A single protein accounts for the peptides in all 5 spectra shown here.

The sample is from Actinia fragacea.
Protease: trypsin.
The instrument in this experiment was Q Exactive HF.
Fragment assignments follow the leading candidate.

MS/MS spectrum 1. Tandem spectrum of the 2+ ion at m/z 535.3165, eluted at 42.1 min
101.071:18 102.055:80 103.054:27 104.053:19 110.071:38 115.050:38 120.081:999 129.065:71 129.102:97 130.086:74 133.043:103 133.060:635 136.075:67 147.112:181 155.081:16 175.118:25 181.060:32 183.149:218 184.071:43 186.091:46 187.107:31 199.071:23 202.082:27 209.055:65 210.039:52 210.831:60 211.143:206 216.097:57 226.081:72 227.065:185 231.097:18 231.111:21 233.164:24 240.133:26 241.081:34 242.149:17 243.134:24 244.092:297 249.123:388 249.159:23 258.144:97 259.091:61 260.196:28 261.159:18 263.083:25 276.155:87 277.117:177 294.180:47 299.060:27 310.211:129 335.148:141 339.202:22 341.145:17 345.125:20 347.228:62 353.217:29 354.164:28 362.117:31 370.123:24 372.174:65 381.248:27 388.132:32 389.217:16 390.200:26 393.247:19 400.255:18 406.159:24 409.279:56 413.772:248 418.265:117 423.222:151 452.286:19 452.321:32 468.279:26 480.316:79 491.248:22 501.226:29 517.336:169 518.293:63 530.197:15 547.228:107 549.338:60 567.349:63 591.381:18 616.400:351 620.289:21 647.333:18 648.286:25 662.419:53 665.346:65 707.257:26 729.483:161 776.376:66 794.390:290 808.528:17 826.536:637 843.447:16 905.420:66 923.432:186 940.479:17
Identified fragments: 147.112 is y1+ +K, 260.196 is y2+ +I, 347.228 is y3+ +S, 418.265 is y4+ +A, 517.336 is y5+ +V, 616.400 is y6+ +V, 729.483 is y7+ +L, 826.536 is y8+ +P, 413.772 is y8++, 244.092 is b2+ +DQ, 341.145 is b3+ +P, 129.102 is y1-H2O+, 130.086 is y1-NH3+, 400.255 is y4-H2O+, 808.528 is y8-H2O+, 226.081 is b2-H2O+, 227.065 is b2-NH3+, 216.097 is a2+, 240.133 is VAS-H2O internal, 258.144 is VAS internal, 310.211 is PLV internal, 339.202 is QPL internal, 409.279 is PLVV internal, 480.316 is PLVVA internal, 567.349 is PLVVAS internal, 101.071 is immonium Q
Proposed peptides:
1) DQPLVVASIK [99%]

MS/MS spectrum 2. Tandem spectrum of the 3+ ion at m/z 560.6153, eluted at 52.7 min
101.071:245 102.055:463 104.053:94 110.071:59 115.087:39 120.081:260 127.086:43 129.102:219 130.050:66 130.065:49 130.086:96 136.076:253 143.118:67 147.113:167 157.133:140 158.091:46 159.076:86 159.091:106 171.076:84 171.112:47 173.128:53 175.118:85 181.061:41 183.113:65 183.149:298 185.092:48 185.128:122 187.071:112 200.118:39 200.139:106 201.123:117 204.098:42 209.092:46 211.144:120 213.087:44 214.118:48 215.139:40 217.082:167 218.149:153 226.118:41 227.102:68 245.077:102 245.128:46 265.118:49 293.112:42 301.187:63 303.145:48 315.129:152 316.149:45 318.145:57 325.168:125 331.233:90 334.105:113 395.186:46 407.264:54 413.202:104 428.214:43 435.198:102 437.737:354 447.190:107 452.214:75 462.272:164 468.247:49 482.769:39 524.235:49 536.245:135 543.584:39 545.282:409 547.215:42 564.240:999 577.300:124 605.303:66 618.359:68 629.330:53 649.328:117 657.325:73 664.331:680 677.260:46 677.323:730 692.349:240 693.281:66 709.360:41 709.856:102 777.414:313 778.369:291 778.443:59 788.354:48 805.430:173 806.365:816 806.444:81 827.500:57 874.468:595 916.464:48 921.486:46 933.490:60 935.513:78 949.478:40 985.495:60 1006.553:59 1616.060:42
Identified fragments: 147.113 is y1+ +K, 218.149 is y2+ +A, 331.233 is y3+ +L, 462.272 is y4+ +M, 577.300 is y5+ +D, 664.331 is y6+ +S, 777.414 is y7+ +L, 874.468 is y8+ +P, 437.737 is y8++, 435.198 is b3+ +YRD, 564.240 is b4+ +E, 677.323 is b5+ +I, 806.365 is b6+ +E, 452.214 is b7++ +P, 129.102 is y1-H2O+, 130.086 is y1-NH3+, 200.139 is y2-H2O+, 201.123 is y2-NH3+, 985.495 is y9-H2O+, 303.145 is b2-NH3+, 547.215 is b4-NH3+, 788.354 is b6-H2O+, 536.245 is a4+, 649.328 is a5+, 778.369 is a6+, 157.133 is LA-CO internal, 183.149 is PL-CO internal, 185.128 is LA internal, 209.092 is EP-H2O internal, 211.144 is PL internal, 217.082 is DE-CO internal, 227.102 is EP internal, 245.077 is DE internal, 316.149 is LSD internal, 334.105 is SDM internal, 413.202 is PLSD internal, 447.190 is LSDM internal, 657.325 is PLSDML internal, 102.055 is immonium E, 104.053 is immonium M, 136.076 is immonium Y
Proposed peptides:
1) YRDEIEPLSDMLAK [99%]

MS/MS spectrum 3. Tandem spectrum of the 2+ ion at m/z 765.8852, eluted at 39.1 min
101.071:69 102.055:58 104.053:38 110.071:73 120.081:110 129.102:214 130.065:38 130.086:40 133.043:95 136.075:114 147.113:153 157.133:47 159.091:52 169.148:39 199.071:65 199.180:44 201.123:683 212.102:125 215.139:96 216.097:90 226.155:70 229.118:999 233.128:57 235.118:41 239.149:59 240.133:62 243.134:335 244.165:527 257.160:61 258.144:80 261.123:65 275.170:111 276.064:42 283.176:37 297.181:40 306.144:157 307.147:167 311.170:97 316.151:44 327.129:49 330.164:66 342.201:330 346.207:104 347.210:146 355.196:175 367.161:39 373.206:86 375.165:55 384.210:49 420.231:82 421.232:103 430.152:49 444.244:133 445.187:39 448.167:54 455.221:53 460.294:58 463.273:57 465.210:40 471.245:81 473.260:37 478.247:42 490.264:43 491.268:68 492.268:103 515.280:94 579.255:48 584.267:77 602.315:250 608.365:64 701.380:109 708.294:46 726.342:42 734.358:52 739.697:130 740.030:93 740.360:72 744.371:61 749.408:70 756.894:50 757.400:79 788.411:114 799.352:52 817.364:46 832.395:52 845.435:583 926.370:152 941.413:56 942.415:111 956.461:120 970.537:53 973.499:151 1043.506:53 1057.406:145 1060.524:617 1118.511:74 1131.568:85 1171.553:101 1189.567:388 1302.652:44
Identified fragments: 147.113 is y1+ +K, 244.165 is y2+ +P, 373.206 is y3+ +E, 444.244 is y4+ +A, 515.280 is y5+ +A, 602.315 is y6+ +S, 701.380 is y7+ +V, 788.411 is y8+ +S, 845.435 is y9+ +G, 973.499 is y10+ +Q, 1060.524 is y11+ +S, 1189.567 is y12+ +E, 1302.652 is y13+ +L, 229.118 is b2+ +DL, 342.201 is b3+ +L, 471.245 is b4+ +E, 129.102 is y1-H2O+, 130.086 is y1-NH3+, 226.155 is y2-H2O+, 355.196 is y3-H2O+, 956.461 is y10-NH3+, 478.247 is y10-H2O++, 1043.506 is y11-NH3+, 1171.553 is y12-H2O+, 201.123 is a2+, 215.139 is LE-CO internal, 216.097 is SQ internal, 240.133 is VSA-H2O internal, 243.134 is LE internal, 258.144 is VSA internal, 330.164 is LES internal, 101.071 is immonium Q, 102.055 is immonium E
Proposed peptides:
1) DLLESQGSVSAAEPK [99%]

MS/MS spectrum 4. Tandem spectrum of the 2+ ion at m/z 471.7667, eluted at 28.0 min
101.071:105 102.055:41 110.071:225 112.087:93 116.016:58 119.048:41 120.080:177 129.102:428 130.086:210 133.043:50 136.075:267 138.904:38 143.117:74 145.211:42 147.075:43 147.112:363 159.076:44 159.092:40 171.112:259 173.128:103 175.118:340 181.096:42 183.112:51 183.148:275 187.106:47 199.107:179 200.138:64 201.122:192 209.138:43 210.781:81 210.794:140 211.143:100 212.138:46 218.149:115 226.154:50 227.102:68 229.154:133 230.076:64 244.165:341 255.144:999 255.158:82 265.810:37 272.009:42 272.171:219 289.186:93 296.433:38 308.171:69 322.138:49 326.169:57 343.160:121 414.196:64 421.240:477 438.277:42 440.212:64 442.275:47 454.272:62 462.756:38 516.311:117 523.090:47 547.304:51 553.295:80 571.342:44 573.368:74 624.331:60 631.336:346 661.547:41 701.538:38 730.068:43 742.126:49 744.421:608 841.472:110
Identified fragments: 147.112 is y1+ +K, 218.149 is y2+ +A, 289.186 is y3+ +A, 516.311 is y5+ +NI, 631.336 is y6+ +D, 744.421 is y7+ +L, 841.472 is y8+ +P, 421.240 is y8++, 199.107 is b2+ +TP, 129.102 is y1-H2O+, 130.086 is y1-NH3+, 200.138 is y2-H2O+, 201.122 is y2-NH3+, 181.096 is b2-H2O+, 171.112 is a2+, 462.756 is precursor-H2O++, 326.169 is PLD internal, 343.160 is LDN internal, 414.196 is DNIA internal, 440.212 is PLDN internal, 553.295 is PLDNI internal, 624.331 is PLDNIA internal
Proposed peptides:
1) TPLDNIAAK [99%]

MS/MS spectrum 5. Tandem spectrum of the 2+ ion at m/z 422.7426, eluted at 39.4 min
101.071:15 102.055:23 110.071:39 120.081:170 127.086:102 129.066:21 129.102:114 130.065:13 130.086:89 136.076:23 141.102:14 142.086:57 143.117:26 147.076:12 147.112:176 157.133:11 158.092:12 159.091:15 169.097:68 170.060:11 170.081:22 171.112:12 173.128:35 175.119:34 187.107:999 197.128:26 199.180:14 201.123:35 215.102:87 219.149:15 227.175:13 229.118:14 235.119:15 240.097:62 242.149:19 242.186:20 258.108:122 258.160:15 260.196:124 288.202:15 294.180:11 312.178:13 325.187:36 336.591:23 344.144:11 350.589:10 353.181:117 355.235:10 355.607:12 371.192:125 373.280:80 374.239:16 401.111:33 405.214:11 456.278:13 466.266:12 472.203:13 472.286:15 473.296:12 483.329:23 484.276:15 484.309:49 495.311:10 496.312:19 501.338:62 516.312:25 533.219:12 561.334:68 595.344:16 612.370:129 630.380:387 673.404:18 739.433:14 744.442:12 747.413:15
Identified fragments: 147.112 is y1+ +K, 260.196 is y2+ +L, 373.280 is y3+ +L, 501.338 is y4+ +Q, 630.380 is y5+ +E, 215.102 is b2+ +DV, 344.144 is b3+ +E, 472.203 is b4+ +Q, 129.102 is y1-H2O+, 130.086 is y1-NH3+, 242.186 is y2-H2O+, 483.329 is y4-H2O+, 484.309 is y4-NH3+, 612.370 is y5-H2O+, 187.107 is a2+, 199.180 is LL-CO internal, 201.123 is VE-CO internal, 227.175 is LL internal, 229.118 is VE internal, 240.097 is EQ-H2O internal, 242.149 is QL internal, 258.108 is EQ internal, 353.181 is EQL-H2O internal, 355.235 is QLL internal, 371.192 is EQL internal, 484.276 is EQLL internal, 101.071 is immonium Q, 102.055 is immonium E
Proposed peptides:
1) DVEQLLK [98%]

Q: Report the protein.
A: Nesprin-1-like (LOC116308019, A0A6P8J3K3, Actinia tenebrosa).